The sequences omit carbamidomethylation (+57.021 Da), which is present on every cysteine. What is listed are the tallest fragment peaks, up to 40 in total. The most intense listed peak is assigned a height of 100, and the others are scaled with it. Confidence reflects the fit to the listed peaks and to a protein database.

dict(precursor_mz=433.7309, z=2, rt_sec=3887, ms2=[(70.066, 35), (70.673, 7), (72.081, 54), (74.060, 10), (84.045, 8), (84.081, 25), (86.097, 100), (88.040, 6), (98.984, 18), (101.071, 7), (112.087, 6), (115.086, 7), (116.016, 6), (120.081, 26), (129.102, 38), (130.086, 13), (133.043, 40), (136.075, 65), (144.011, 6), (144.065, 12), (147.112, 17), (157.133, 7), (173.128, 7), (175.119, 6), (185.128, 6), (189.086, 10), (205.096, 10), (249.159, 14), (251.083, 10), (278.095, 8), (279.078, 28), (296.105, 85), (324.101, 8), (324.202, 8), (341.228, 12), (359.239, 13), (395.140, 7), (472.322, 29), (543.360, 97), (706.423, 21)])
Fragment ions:
359.239,y3
472.322,y4
543.360,y5
706.423,y6
324.101,b2
395.140,b3
185.128,y2-H2O
341.228,y3-H2O
133.043,a1
296.105,a2
86.097,Imm-L/I
112.087,Imm-R-NH3
136.075,Imm-Y
Rank 1: CYALRIA
Probability: 0.95
Formula: C38H63N11O10S
Calculated monoisotopic mass: 865.4480 Da
Share of listed intensity explained: 55%
Bond coverage: 4 of 6
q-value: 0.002
Stretches of unproven order: R5-A7

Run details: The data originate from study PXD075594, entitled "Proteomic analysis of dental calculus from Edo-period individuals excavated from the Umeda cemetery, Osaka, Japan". Conditions of this sample: organism: Homo sapiens; material: dental calculus (archaeological). The protease here was trypsin. The measurements used Q Exactive Plus as the mass spectrometer and HCD for fragmentation.